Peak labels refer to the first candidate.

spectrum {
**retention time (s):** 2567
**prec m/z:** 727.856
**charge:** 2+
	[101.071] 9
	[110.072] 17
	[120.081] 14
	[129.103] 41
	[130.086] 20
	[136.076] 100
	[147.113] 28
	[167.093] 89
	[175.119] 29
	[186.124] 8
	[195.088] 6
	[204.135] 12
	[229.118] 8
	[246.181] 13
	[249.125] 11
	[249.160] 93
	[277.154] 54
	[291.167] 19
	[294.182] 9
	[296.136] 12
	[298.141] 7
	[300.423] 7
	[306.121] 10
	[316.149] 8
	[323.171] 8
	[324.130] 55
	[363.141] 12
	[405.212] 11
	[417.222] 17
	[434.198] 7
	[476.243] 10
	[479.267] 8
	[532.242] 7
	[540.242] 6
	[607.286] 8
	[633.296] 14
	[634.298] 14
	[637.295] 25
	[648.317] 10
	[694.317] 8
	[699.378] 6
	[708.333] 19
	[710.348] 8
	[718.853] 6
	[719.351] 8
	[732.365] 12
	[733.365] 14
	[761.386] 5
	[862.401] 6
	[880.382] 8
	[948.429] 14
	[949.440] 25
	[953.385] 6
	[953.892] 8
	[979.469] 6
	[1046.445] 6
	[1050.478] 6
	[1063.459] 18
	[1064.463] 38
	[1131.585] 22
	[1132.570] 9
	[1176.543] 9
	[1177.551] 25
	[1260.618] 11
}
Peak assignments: no assignments
Match: unknown

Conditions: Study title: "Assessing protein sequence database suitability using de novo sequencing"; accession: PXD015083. Sample conditions: organism: Leucoraja erinacea (little skate); material: ampullae of Lorenzini hydrogel; extract: tryptic digest, MCX solid phase extraction. Digestion enzyme: trypsin. Dissociation method: HCD.